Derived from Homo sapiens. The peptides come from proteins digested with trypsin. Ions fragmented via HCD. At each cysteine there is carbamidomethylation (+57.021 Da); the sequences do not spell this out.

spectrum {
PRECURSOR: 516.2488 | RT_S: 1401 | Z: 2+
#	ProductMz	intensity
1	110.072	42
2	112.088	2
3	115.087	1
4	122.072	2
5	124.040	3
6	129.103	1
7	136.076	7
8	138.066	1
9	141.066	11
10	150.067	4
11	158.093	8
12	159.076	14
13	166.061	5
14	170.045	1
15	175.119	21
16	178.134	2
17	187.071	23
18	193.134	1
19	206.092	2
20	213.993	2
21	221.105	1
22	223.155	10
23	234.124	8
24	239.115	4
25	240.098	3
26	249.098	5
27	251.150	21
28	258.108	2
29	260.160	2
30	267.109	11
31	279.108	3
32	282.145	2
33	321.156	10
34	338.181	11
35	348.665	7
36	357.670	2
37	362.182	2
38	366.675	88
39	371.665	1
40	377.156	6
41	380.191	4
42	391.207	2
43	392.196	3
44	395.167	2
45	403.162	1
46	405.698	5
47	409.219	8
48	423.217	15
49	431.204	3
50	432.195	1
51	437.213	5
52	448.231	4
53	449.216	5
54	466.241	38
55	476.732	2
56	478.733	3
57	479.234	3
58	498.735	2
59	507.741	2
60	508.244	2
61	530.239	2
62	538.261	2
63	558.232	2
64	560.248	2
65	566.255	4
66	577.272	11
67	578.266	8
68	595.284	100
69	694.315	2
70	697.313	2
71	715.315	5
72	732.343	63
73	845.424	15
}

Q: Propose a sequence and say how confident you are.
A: {"GELHEQYR": "99%"}

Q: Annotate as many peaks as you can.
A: 110.07 -> H immonium, 112.09 -> R-NH3 immonium, 136.08 -> Y immonium, 158.09 -> y(1)-NH3, 159.08 -> a(2), 175.12 -> y(1), 187.07 -> b(2), 223.16 -> int(LH-CO), 239.12 -> int(HE-CO), 240.10 -> int(EQ-H2O), 249.10 -> int(HE-H2O), 251.15 -> int(LH), 258.11 -> int(EQ), 267.11 -> int(HE), 282.15 -> b(3)-H2O, 321.16 -> y(2)-NH3, 338.18 -> y(2), 357.67 -> y(5)-H2O^2, 362.18 -> int(ELH-H2O), 366.68 -> y(5)^2, 377.16 -> int(HEQ-H2O), 380.19 -> int(ELH), 395.17 -> int(HEQ), 409.22 -> a(4), 423.22 -> y(6)^2, 437.21 -> b(4), 448.23 -> y(3)-H2O, 449.22 -> y(3)-NH3, 466.24 -> y(3), 478.73 -> y(7)-H2O^2, 479.23 -> y(7)-H2O^2 M+1, 538.26 -> a(5), 558.23 -> int(HEQY), 566.26 -> b(5), 577.27 -> y(4)-H2O, 595.28 -> y(4), 694.32 -> b(6), 715.32 -> y(5)-NH3, 732.34 -> y(5), 845.42 -> y(6)

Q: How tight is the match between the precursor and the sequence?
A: Theoretical m/z 516.2489; mass error -0.2 ppm.

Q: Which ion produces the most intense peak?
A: The signal at m/z 595.284 is annotated y(4): the last 4 residues (EQYR), charge 1+.

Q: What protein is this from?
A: Dedicator of cytokinesis protein 8 (DOCK8, Q8NF50), residues 1907 to 1914.

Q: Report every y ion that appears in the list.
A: y1, y2, y3, y4, y5 and y6.